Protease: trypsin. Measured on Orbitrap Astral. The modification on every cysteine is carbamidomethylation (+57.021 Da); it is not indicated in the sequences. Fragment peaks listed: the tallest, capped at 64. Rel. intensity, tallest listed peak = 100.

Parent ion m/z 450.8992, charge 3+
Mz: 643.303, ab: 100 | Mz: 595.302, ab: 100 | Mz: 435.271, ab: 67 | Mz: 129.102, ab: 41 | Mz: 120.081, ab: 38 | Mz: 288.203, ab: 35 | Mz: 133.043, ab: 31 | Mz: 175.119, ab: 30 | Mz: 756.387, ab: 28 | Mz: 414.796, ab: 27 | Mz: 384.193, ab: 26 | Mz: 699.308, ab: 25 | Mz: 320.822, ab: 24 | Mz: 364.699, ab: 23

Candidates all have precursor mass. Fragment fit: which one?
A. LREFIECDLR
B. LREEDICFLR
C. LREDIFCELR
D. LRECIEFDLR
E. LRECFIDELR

B = LREEDICFLR.

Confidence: near certain
Annotation:
643.303 b5
595.302 y4
435.271 y3
120.081 imm. F
288.203 y2
133.043 imm. C(cam)
175.119 y1
756.387 b6